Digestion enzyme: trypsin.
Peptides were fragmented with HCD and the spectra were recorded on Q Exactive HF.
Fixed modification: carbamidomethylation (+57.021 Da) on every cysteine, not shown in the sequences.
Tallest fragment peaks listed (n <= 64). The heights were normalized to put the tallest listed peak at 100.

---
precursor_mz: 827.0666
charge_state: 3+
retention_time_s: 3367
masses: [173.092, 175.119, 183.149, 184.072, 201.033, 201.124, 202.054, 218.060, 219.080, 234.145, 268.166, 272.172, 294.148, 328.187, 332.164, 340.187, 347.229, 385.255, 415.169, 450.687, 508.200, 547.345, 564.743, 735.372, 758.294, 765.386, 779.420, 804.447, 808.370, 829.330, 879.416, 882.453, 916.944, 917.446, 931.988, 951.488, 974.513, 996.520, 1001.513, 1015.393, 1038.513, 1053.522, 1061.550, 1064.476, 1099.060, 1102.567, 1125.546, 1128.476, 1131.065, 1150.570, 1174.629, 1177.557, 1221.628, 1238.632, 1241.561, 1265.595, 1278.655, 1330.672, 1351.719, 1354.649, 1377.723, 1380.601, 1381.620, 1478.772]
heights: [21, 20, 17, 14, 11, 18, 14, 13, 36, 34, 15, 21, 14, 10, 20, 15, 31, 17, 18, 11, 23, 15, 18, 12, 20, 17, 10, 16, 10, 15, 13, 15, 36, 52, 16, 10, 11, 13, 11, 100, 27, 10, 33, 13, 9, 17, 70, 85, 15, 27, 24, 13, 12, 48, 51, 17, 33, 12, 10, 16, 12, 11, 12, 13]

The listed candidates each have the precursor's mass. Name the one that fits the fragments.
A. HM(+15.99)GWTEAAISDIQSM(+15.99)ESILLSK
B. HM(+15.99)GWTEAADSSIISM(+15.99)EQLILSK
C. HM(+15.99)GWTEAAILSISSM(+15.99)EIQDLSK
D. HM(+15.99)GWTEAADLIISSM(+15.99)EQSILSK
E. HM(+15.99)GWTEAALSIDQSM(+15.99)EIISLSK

Choose D, HM(+15.99)GWTEAADLIISSM(+15.99)EQSILSK. b and y ions with a match: 6 for A, 8 for B, 6 for C, 19 for D and 7 for E.

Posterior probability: 0.99
Peak annotations: 201.12 int. IS, 234.15 y2, 347.23 y3, 415.17 b7++, 450.69 b8++, 508.20 b9++, 547.35 y5, 564.74 b10++, 758.29 b6, 804.45 y7, 829.33 b7, 951.49 y8, 974.51 y9-CH4SO, 1015.39 b9, 1038.51 y9, 1061.55 y10-CH4SO, 1064.48 b10-CH4SO, 1125.55 y10, 1128.48 b10, 1174.63 y11-CH4SO, 1177.56 b11-CH4SO, 1238.63 y11, 1241.56 b11, 1351.72 y12, 1354.65 b12